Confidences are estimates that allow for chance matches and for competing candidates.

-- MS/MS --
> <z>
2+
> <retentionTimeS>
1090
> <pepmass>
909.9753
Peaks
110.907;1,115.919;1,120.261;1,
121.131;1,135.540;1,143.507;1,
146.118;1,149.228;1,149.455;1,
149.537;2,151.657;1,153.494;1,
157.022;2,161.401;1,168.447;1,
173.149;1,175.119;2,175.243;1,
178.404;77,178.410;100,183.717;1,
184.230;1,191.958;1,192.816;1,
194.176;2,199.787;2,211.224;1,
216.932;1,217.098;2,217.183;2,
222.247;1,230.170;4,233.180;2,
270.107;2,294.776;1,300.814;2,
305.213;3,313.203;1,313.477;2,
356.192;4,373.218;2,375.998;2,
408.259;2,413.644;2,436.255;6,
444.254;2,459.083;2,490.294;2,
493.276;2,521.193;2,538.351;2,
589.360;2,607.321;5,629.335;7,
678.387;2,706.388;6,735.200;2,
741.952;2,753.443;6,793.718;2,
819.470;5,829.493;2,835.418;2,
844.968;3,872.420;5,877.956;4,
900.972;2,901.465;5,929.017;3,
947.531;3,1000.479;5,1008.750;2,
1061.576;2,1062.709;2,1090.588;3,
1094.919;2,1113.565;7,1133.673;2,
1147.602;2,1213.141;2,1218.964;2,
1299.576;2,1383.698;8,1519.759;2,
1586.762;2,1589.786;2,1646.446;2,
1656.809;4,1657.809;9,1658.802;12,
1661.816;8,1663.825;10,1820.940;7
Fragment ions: 175.119 -> y(1) +R; 373.218 -> y(3) +PT; 444.254 -> y(4) +A; 629.335 -> y(6) +GQ; 872.420 -> y(9) +GGE; 1000.479 -> y(10) +Q; 1113.565 -> y(11) +L; 1383.698 -> y(14) +GNV; 436.255 -> b(1) +[+304.2071]-M; 493.276 -> b(2) +G; 607.321 -> b(3) +N; 706.388 -> b(4) +V; 819.470 -> b(5) +L; 947.531 -> b(6) +Q; 1061.576 -> b(8) +GG; 356.192 -> y(3)-NH3; 408.259 -> a(1); 900.972 -> parent-H2O^2+; 901.465 -> parent-NH3^2+; 305.213 -> cleaved tag
ID: [+304.2071]-MGNVLQGGEGQAPTR
Conf.: 99%
Not ruled out: none found
Modified residues: a TMTpro tag on the N-terminus
Elemental formula: C69[13C]7H128N22[15N]2O25S
Precursor error: -1.0 ppm
Intensity explained: 20%
Protein: Acetyl-CoA acetyltransferase, mitochondrial (ACAT1, P24752)
Position in protein: 91-105
Organism: Homo sapiens

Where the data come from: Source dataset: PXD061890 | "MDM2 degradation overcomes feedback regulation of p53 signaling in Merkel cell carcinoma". The origin of the sample is Homo sapiens. Cells lysed in 8 M urea/EPPS, reduced (TCEP), alkylated (iodoacetamide), methanol-chloroform precipitated, trypsin digested, TMT labelled and fractionated; analysed on Orbitrap Fusion Lumos. Proteolytic enzyme: trypsin. Acquisition: HCD on Orbitrap Fusion Lumos.